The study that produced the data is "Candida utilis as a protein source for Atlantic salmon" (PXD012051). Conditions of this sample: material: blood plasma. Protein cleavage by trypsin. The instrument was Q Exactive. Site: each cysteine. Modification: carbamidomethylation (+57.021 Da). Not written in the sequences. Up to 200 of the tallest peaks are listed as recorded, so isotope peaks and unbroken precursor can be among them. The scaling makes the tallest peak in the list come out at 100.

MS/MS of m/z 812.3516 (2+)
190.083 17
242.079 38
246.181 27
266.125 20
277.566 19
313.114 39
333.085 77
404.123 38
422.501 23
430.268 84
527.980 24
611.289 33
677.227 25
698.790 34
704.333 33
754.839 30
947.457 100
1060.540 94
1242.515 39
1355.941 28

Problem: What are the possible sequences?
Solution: N[Deamidated]GCACIDKNCPSVK
Confidence: confident, 99%

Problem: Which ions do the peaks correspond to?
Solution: y2 246.18 | b3 333.09 | b4 404.12 | y4 430.27 | b6 677.23 | y6 704.33 | y13^2 754.84 | y8 947.46 | y9 1060.54

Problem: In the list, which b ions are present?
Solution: b3, b4 and b6.

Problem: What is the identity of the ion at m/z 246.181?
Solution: The annotation at m/z 246.181 is y2, which stands for the last 2 residues (VK), charge 1+.

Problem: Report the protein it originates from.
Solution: Complement C3 (LOC106569365, A0A1S3LZ12), residues 1498 to 1511.

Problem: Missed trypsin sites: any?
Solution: Count: 1. Location: after K8.